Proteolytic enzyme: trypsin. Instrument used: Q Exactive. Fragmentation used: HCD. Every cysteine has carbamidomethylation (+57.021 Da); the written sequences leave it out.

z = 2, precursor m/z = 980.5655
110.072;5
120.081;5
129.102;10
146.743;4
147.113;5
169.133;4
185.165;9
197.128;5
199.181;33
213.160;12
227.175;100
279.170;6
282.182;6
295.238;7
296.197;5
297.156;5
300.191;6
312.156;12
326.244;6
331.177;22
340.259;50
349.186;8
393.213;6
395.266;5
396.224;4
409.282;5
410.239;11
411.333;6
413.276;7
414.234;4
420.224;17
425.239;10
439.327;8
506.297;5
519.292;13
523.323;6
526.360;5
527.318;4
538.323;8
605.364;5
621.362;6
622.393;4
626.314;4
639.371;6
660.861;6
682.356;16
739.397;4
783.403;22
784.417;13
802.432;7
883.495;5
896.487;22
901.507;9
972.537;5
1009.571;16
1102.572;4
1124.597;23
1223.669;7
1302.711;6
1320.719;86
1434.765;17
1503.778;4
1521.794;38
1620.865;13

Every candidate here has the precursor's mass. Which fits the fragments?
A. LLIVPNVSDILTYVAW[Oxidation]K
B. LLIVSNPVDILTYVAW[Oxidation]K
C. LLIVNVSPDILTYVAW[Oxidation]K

Select B (LLIVSNPVDILTYVAW[Oxidation]K).

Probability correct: 85%
Peak labels:
  227.18 b2
  1320.72 y11
  340.26 b3
  1521.79 y13
  199.18 a2
  1124.60 y9
  331.18 y2-H2O
  783.40 y6
  896.49 y7
  420.22 y3
  1434.77 y12
  682.36 y5
  1009.57 y8
  519.29 y4
  1620.87 y14
  312.16 internal PVD
  213.16 internal IV
  425.24 internal PVDI
  129.10 y1-H2O
  185.17 internal IV-CO
  439.33 b4
  538.32 internal PVDIL
  349.19 y2
  1223.67 y10
  413.28 internal LIVS
  639.37 internal PVDILT
  300.19 internal IVS
  411.33 a4
  1302.71 y11-H2O
  326.24 internal LIV
  660.86 y11(2+)
  282.18 internal IVS-H2O
  526.36 b5
  147.11 y1
  197.13 internal PV
  414.23 internal IVSN
  169.13 internal PV-CO
  1503.78 y13-H2O
  622.39 b6-H2O